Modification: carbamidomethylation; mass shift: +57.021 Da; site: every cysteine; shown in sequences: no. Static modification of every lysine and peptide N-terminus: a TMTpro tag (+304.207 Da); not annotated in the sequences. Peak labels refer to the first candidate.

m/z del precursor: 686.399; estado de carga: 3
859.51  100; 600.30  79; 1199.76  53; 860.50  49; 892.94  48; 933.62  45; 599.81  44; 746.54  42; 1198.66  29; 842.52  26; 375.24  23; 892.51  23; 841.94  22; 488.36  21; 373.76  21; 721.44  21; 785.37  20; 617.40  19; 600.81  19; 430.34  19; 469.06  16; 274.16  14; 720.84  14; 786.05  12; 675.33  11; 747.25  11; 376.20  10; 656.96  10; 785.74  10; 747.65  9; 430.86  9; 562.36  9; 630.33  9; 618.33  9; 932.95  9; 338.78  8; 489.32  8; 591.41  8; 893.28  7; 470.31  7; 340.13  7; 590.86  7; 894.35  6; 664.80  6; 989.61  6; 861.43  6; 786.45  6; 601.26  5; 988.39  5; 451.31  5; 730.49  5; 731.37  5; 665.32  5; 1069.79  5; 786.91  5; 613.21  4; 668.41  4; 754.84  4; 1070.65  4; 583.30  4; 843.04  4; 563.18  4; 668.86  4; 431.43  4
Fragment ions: [(373.76, "y6++"), (430.86, "b5++"), (488.36, "y4"), (599.81, "y10++"), (600.30, "b3-H2O or y5-NH3"), (617.40, "y5"), (720.84, "y12++ or b10++"), (746.54, "y6"), (747.25, "b4"), (785.74, "b11++"), (841.94, "y14++"), (842.52, "b5-H2O")]
Best match: ALEEILQLPEESLIR [highly likely]
PTMs: only the fixed ones; Formula: C86[13C]7H158N20[15N]2O29; Calculated mass: 2056.1741 Da; Explained intensity: 31%; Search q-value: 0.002; Residues whose order the peaks leave open: L2-E4, L6-P9, S12-R15

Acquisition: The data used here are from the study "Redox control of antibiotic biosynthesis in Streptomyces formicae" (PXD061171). This one is from Streptomyces formicae. Cleaved with trypsin. Fragment spectra were generated by CID and measured on Orbitrap Eclipse. Expect fragment mass errors of up to 0.5 m/z.